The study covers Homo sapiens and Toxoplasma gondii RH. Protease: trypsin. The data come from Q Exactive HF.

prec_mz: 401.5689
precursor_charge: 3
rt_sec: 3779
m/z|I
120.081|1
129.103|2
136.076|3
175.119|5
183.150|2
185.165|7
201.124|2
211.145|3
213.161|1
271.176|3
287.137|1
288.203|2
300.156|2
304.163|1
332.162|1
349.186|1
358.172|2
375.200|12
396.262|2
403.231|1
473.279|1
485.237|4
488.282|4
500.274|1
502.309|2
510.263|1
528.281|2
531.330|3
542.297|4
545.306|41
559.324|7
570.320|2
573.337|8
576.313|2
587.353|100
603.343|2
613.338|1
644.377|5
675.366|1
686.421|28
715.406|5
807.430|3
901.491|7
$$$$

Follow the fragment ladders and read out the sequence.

The precursor ion at m/z 401.5689 carries charge 3+, so its neutral mass is 1201.685 Da.

In the y series, reading runs from the C-terminus and begins at water plus a proton (19.018):
y1 175.119: +156.101 = R
y2 304.163: +129.044 = E
y3 375.200: +71.037 = A
y4 488.282: +113.082 = L/I
y5 545.306: +57.024 = G
y6 644.377: +99.071 = V
y7 807.430: +163.053 = Y
Beyond the last y ion, up to the whole peptide (MH+): 395.26 = a gap, left open

Beginning at a proton (1.007), read the b ions from the N-terminus:
b ion 396.262: +395.255 = a gap, left open
b ion 559.324: +163.062 = Y
b ion 715.406: +156.082 = a gap that fits R, or G + V (order open)

What the steps support is [395.255 Da]YVGLAER; they leave the rest open. Read L as L or I.

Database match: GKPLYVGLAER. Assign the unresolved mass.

GKPL weighs 395.253, for the gap of 395.255.
Calculated mass 1201.682 Da; observed 1201.685 Da.

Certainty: 0.99
Annotated peaks: y5 at 545.306, y3 at 375.200, y10 2+ at 573.337, b5 at 559.324, y6 at 644.377, y1 at 175.119, b7 at 715.406, y4 at 488.282, b5-NH3 at 542.297, y7 at 807.430, a5 at 531.330, immonium Y at 136.076, y5-NH3 at 528.281, b4 at 396.262, y3-NH3 at 358.172, internal PLYV at 473.279, y2 at 304.163, y2-NH3 at 287.137